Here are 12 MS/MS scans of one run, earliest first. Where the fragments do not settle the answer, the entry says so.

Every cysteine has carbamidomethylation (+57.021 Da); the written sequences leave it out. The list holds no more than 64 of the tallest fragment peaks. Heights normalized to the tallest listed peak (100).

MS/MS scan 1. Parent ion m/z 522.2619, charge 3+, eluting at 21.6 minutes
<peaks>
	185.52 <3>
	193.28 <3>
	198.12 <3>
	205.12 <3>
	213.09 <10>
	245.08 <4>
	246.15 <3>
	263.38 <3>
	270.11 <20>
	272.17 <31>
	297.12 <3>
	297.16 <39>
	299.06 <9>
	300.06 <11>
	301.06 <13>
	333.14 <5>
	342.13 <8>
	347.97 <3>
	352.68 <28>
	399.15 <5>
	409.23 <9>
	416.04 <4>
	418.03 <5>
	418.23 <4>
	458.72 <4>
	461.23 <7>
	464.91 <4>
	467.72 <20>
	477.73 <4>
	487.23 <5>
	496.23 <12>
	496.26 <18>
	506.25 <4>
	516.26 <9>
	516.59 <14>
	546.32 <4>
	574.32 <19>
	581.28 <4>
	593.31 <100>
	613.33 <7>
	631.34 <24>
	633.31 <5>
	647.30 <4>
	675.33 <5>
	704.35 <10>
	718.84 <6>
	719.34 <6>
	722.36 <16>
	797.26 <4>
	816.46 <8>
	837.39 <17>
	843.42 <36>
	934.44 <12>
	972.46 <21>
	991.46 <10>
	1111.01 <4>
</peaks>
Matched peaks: 198.12 b(2)-H2O+; 205.12 y(3)++; 213.09 int PD; 245.08 int DE; 270.11 int GPD; 272.17 y(2)+; 297.16 y(5)++; 333.14 int SSTG; 342.13 int PDE; 352.68 y(6)-H2O++; 399.15 int GPDE; 409.23 y(3)+; 458.72 y(8)-H2O++; 461.23 b(5)+; 467.72 y(8)++; 477.73 b(10)-H2O++; 487.23 y(9)-H2O++; 496.23 y(9)++; 496.26 y(4)+; 516.26 parent-H2O+++; 516.59 parent-NH3+++; 546.32 a(6)+; 574.32 b(6)+; 581.28 y(11)++; 593.31 y(5)+; 613.33 b(7)-H2O+; 631.34 b(7)+; 647.30 b(13)++; 675.33 y(13)++; 704.35 y(6)-H2O+; 718.84 y(14)++; 719.34 y(14)++ isotope; 722.36 y(6)+; 837.39 y(7)+; 843.42 b(9)+; 934.44 y(8)+; 972.46 b(10)+; 991.46 y(9)+
Likeliest peptide: KSSTGLGPDEPSHPR, probability 0.99
Modifications: none; Elemental formula: C65H105N21O24; Error: -0.2 ppm; Bond coverage: 12 of 14; Order not shown by the fragments: S3-T4, P14-R15

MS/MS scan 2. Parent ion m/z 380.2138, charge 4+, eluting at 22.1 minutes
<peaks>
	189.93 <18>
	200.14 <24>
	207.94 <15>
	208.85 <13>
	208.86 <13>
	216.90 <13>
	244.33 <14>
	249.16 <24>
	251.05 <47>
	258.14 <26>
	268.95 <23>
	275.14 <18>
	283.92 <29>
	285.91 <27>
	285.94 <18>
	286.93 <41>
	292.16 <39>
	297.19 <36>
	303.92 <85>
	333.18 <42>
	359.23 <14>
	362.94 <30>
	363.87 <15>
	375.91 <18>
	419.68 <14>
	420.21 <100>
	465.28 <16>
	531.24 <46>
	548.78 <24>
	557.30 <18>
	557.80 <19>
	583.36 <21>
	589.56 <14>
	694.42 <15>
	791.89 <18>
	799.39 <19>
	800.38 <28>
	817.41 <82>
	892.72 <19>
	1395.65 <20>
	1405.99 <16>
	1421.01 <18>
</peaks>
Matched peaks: 249.16 a(2)+; 258.14 y(2)-H2O+; 297.19 int KPA; 333.18 y(3)+; 420.21 y(4)+; 465.28 int PAKPA; 531.24 y(5)-NH3+; 548.78 y(11)-NH3++; 557.30 y(11)++; 557.80 y(11)++ isotope; 799.39 y(8)-H2O+; 800.38 y(8)-NH3+; 817.41 y(8)+
Likeliest peptide: IYKPAKPATQSGEK, probability 0.90
Modifications: none; Elemental formula: C68H112N18O21; Error: +0.8 ppm; Bond coverage: 4 of 13; Order not shown by the fragments: I1-K3, P4-K6, P7-Q10, G12-K14

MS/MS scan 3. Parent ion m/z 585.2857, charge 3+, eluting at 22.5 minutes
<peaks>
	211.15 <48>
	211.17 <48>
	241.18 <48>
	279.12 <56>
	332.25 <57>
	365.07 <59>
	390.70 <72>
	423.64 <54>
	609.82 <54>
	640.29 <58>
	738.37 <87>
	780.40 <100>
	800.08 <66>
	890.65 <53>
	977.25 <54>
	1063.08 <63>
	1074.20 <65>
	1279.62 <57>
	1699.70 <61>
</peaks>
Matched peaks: 279.12 b(2)+; 609.82 y(11)++; 738.37 y(13)++
Likeliest peptide: FMEQAEAEQKKSEAK, probability 0.60

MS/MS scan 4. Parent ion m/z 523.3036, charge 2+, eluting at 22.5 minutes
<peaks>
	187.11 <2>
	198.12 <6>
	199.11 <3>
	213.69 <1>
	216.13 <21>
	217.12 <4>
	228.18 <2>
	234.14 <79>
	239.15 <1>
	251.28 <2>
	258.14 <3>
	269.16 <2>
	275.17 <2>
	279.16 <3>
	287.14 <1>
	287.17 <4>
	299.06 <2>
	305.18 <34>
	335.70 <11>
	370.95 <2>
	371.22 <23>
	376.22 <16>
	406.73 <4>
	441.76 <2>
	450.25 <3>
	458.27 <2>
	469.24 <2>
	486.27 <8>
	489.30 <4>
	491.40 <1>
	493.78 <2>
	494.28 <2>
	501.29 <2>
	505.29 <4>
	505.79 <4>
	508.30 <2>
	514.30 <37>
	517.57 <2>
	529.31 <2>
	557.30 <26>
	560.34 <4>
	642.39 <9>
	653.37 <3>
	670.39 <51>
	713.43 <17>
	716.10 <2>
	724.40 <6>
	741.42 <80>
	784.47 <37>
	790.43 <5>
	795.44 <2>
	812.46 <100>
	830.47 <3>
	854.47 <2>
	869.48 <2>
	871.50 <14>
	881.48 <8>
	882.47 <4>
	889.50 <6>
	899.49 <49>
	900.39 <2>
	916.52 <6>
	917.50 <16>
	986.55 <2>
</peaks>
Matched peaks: 216.13 y(2)-H2O+; 217.12 y(2)-NH3+; 228.18 a(2)+; 234.14 y(2)+; 239.15 b(2)-NH3+; 279.16 b(5)++; 287.17 y(3)-H2O+; 305.18 y(3)+; 335.70 b(6)++; 371.22 b(7)++; 376.22 y(4)+; 406.73 b(8)++; 450.25 b(9)++; 458.27 a(4)+; 469.24 b(4)-NH3+; 486.27 b(4)+; 489.30 y(5)+; 514.30 parent-H2O++; 529.31 a(5)+; 557.30 b(5)+; 560.34 y(6)+; 642.39 a(6)+; 653.37 b(6)-NH3+; 670.39 b(6)+; 713.43 a(7)+; 724.40 b(7)-NH3+; 741.42 b(7)+; 784.47 a(8)+; 790.43 y(8)+; 795.44 b(8)-NH3+; 812.46 b(8)+; 871.50 a(9)+; 881.48 b(9)-H2O+; 882.47 b(9)-NH3+; 889.50 y(9)+; 899.49 b(9)+
Likeliest peptide: RVTEALAASK, probability 0.99
Modifications: none; Elemental formula: C44H80N14O15; Error: -0.1 ppm; Bond coverage: 8 of 9; Order not shown by the fragments: T3-E4

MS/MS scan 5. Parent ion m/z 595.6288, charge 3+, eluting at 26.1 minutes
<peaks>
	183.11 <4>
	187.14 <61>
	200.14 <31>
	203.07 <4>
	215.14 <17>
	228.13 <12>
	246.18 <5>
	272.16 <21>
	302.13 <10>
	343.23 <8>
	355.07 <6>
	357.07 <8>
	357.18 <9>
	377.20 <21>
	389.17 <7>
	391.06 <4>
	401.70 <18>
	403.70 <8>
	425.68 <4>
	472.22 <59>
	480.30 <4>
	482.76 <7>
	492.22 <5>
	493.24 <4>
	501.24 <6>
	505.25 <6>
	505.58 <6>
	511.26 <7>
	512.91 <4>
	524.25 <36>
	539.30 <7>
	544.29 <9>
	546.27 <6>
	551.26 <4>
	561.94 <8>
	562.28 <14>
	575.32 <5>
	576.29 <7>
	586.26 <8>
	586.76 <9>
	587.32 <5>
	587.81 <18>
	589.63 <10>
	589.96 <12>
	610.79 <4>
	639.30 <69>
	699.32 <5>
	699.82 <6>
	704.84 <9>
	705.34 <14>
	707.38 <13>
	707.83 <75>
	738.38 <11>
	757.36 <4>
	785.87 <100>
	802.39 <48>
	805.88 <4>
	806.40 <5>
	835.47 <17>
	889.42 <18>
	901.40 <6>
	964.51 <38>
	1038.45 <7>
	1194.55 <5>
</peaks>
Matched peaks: 187.14 a(2)+; 215.14 b(2)+; 272.16 b(3)+; 377.20 y(3)+; 403.70 y(7)++; 492.22 y(4)+; 524.25 y(15)+++; 546.27 y(10)++; 561.94 y(16)+++; 562.28 y(16)+++ isotope; 589.63 parent-H2O+++; 589.96 parent-H2O+++ isotope; 610.79 y(11)++; 639.30 y(12)++; 699.32 y(13)-NH3++; 699.82 y(13)-NH3++ isotope; 704.84 b(14)++; 705.34 b(14)++ isotope; 707.83 y(13)++; 757.36 y(14)++; 785.87 y(15)++; 805.88 b(16)++; 806.40 y(7)+
Likeliest peptide: TLGVHGEVADRTGDMAR, probability 0.99
Modifications: none; Elemental formula: C72H121N25O26S; Error: +0.6 ppm; Bond coverage: 11 of 16; Order not shown by the fragments: V8-D10, R11-G13, M15-A16
Probable second peptide in the scan: NIEKITNTMK [z=2] - 228.13 b(2)+; 357.18 b(3)+; 493.24 y(4)+; 707.38 y(6)+; 835.47 y(7)+; 964.51 y(8)+

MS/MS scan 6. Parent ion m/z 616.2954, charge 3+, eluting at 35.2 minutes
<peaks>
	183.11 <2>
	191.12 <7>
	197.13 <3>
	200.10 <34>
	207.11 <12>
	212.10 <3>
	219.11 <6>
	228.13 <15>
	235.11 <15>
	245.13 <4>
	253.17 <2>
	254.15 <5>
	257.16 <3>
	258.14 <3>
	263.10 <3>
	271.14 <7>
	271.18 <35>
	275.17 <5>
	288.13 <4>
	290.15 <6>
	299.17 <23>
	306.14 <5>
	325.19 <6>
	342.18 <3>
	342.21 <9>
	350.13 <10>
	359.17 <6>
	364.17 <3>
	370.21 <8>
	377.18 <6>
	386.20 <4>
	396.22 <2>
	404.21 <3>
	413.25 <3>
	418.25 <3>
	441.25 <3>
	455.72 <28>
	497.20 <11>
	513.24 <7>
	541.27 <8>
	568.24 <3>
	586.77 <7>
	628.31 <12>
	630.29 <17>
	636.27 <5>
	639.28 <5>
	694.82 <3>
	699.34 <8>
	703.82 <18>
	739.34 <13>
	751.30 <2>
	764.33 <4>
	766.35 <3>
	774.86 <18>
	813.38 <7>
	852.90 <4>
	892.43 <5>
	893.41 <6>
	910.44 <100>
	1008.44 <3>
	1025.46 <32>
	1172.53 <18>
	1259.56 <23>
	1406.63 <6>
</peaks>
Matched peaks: 191.12 int AF-CO; 200.10 b(3)+; 207.11 int FS-CO; 212.10 int PN; 219.11 int AF; 228.13 int AGV; 235.11 int FS; 257.16 y(2)-H2O+; 258.14 y(2)-NH3+; 263.10 int FD; 271.14 y(4)++; 271.18 a(4)+; 275.17 y(2)+; 290.15 int AAF; 299.17 b(4)+; 306.14 y(5)-NH3++; 342.21 a(5)+; 350.13 int SFD; 370.21 b(5)+; 377.18 int AAFS; 386.20 y(3)-H2O+; 404.21 y(3)+; 413.25 a(6)+; 441.25 b(6)+; 455.72 y(8)++; 497.20 int FSFD; 513.24 y(9)++; 541.27 y(4)+; 586.77 y(10)++; 628.31 y(5)+; 630.29 y(11)++; 636.27 int PNASHE; 694.82 y(12)-H2O++; 699.34 y(6)+; 703.82 y(12)++; 739.34 y(13)++; 766.35 y(14)-NH3++; 774.86 y(14)++; 813.38 y(7)+; 852.90 y(16)++; 892.43 y(8)-H2O+; 893.41 y(8)-NH3+; 910.44 y(8)+; 1008.44 y(9)-NH3+; 1025.46 y(9)+; 1172.53 y(10)+; 1259.56 y(11)+; 1406.63 y(12)+
Likeliest peptide: AAGVAAFSFDPNASHEQK, probability 0.99
Modifications: none; Elemental formula: C81H119N23O27; Error: -0.1 ppm; Bond coverage: 15 of 17; Order not shown by the fragments: Q17-K18

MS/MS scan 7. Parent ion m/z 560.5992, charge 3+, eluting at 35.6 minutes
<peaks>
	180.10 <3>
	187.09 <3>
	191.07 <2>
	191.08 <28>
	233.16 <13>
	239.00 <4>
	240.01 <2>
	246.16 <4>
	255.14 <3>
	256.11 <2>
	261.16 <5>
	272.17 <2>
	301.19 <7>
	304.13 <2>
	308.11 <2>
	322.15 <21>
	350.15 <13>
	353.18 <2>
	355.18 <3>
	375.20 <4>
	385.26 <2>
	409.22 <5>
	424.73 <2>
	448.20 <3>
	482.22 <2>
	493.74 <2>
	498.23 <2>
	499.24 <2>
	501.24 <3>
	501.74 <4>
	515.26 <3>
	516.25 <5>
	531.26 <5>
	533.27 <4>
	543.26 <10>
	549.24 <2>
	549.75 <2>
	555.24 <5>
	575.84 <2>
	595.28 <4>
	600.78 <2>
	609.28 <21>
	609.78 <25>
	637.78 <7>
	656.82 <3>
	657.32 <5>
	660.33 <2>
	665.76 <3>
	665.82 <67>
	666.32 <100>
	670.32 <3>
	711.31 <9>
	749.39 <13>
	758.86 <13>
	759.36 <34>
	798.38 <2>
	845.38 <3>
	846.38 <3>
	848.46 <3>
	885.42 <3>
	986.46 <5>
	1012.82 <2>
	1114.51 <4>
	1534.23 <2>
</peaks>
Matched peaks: 322.15 a(2)+; 350.15 b(2)+; 409.22 y(3)+; 501.24 y(8)++; 501.74 y(8)++ isotope; 543.26 b(8)++; 595.28 y(5)+; 609.28 y(10)++; 609.78 y(10)++ isotope; 656.82 y(11)-H2O++; 657.32 y(11)-H2O++ isotope; 665.82 y(11)++; 666.32 y(11)++ isotope; 758.86 y(12)++; 845.38 y(7)+
Likeliest peptide: YWLSERSYGEFSR, probability 0.99
Modifications: none; Elemental formula: C77H106N20O23; Error: +1.1 ppm; Bond coverage: 7 of 12; Order not shown by the fragments: S4-E5, S7-Y8, G9-E10, F11-R13
Probable second peptide in the scan: FLFCQTSQHSAEAR [z=3] - 246.16 y(2)+; 261.16 b(2)+; 375.20 y(3)+; 533.27 y(5)+; 670.32 y(6)+; 798.38 y(7)+; 986.46 y(9)+

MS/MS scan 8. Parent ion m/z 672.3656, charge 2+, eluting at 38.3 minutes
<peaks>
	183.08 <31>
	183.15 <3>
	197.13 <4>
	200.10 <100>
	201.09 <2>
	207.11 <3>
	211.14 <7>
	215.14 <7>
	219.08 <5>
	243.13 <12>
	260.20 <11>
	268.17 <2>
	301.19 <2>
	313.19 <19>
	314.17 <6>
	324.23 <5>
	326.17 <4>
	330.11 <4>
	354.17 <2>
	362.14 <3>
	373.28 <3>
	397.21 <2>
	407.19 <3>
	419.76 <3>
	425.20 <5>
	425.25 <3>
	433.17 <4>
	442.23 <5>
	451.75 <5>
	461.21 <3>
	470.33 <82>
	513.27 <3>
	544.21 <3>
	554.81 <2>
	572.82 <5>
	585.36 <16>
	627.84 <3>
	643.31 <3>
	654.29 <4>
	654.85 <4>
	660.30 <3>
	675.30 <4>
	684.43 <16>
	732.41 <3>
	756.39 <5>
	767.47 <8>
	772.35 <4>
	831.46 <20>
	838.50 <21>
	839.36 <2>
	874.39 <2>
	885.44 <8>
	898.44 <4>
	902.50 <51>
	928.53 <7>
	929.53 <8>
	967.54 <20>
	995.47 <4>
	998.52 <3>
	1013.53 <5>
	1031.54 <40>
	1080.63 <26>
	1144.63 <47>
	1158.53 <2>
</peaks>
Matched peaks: 183.08 b(2)-NH3+; 183.15 int PL-CO; 200.10 b(2)+; 201.09 int EA; 211.14 int PL; 215.14 int LE-CO; 219.08 int AM[+15.9949]; 243.13 int LE; 260.20 y(2)+; 313.19 b(3)+; 314.17 int LEA; 324.23 int PLI; 326.17 int DPL; 362.14 int M[+15.9949]VD; 373.28 y(3)+; 419.76 y(8)-CH4SO++; 425.20 b(4)-NH3+; 433.17 int AM[+15.9949]VD; 442.23 b(4)+; 451.75 y(8)++; 461.21 int LEAM[+15.9949]; 470.33 y(4)+; 513.27 b(5)+; 572.82 y(10)++; 585.36 y(5)+; 627.84 y(11)-H2O++; 660.30 b(6)+; 684.43 y(6)+; 767.47 y(7)-CH4SO+; 831.46 y(7)+; 838.50 y(8)-CH4SO+; 874.39 b(8)+; 902.50 y(8)+; 967.54 y(9)-CH4SO+; 1013.53 y(9)-H2O+; 1031.54 y(9)+; 1080.63 y(10)-CH4SO+; 1144.63 y(10)+
Likeliest peptide: AQLEAM[+15.9949]VDPLIK, probability 0.99
Modifications: oxidation on M6; Elemental formula: C59H102N14O19S; Error: +0.0 ppm; Bond coverage: 9 of 11; Order not shown by the fragments: A1-Q2, I11-K12

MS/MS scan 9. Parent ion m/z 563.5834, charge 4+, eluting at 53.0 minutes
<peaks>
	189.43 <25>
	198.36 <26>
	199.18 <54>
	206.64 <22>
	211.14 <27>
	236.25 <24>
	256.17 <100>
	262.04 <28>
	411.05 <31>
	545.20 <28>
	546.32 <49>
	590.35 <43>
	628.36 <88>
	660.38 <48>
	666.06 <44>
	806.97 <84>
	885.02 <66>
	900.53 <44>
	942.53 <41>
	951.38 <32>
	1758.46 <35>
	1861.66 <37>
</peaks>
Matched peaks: 256.17 b(3)+; 590.35 y(18)+++; 628.36 y(19)+++; 666.06 y(20)+++; 806.97 y(16)++; 885.02 y(18)++; 900.53 y(9)+
Likeliest peptide: AALLNGVETLAKAVATTLGPKGR, probability 0.60

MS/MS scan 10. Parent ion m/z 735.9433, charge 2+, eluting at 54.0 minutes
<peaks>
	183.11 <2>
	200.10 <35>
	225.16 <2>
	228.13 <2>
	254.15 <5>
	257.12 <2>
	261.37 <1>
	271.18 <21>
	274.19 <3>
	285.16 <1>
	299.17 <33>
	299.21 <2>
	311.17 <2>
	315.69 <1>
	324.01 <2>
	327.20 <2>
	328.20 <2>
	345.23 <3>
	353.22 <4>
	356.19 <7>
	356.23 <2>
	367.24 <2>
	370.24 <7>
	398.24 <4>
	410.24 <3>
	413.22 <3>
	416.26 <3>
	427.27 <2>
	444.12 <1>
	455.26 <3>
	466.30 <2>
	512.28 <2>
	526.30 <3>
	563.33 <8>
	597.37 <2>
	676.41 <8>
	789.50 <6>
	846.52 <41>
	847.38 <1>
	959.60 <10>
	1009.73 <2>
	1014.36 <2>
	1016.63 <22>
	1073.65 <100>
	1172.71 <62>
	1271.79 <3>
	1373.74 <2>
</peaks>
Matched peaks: 200.10 b(3)+; 228.13 int GGI; 271.18 a(4)+; 274.19 y(2)+; 285.16 int GGIG; 299.17 b(4)+; 327.20 int AVVG; 328.20 y(3)-NH3+; 345.23 y(3)+; 370.24 a(5)+; 398.24 b(5)+; 416.26 y(4)+; 427.27 a(6)+; 455.26 b(6)+; 512.28 b(7)+; 563.33 y(5)+; 676.41 y(6)+; 789.50 y(7)+; 846.52 y(8)+; 959.60 y(9)+; 1016.63 y(10)+; 1073.65 y(11)+; 1172.71 y(12)+; 1271.79 y(13)+
Likeliest peptide: GAAVVGGIGLLFAAVR, probability 0.99
Modifications: none; Elemental formula: C68H115N19O17; Error: +0.1 ppm; Bond coverage: 12 of 15; Order not shown by the fragments: G1-A3, V15-R16

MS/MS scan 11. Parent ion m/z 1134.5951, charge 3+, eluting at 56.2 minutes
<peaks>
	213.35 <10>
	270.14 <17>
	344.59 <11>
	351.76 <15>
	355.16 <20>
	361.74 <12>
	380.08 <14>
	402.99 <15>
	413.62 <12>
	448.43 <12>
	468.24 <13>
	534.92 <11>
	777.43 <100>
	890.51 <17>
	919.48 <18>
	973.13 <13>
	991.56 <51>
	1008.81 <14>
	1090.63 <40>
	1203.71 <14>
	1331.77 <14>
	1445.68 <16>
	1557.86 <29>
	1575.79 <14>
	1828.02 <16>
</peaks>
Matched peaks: 270.14 int PAT; 355.16 int PEQ; 468.24 int PEQI; 777.43 y(7)+; 890.51 y(8)+; 991.56 y(9)+; 1090.63 y(10)+; 1203.71 y(11)+; 1331.77 y(12)+; 1557.86 y(14)+
Likeliest peptide: TALSPSPFDPNAYTLPATPEQIVTIPSSIAFR, probability 0.90
Modifications: none; Elemental formula: C156H241N37O48; Error: +2.3 ppm; Bond coverage: 7 of 31; Order not shown by the fragments: T1-T18, P19-E20, P26-R32

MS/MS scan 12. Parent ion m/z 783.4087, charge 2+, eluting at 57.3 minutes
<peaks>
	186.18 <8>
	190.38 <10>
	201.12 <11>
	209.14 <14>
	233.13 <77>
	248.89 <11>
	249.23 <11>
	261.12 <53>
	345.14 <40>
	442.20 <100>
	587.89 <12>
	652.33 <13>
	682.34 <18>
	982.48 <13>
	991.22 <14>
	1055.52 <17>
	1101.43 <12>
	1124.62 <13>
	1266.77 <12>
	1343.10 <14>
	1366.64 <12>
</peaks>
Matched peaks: 201.12 b(2)+; 233.13 int PY-CO; 261.12 int PY; 345.14 y(2)+; 442.20 y(3)+; 652.33 y(5)+; 682.34 b(7)-H2O+; 1124.62 b(11)+
Likeliest peptide: LSVDGLDLTPLPYY, probability 0.90
Modifications: none; Elemental formula: C74H112N14O23; Error: +0.2 ppm; Bond coverage: 4 of 13; Order not shown by the fragments: L1-S2, V3-T9, P10-L11

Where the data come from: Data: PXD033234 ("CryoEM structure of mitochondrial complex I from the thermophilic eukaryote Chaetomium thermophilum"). Sample origin: Thermochaetoides thermophila. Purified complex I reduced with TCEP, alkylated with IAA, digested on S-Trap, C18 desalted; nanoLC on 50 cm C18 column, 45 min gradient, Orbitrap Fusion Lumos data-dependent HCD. Experimental condition: material: purified mitochondrial complex I. Digestion was done with trypsin. MS instrument: Orbitrap Fusion Lumos | fragmentation: HCD.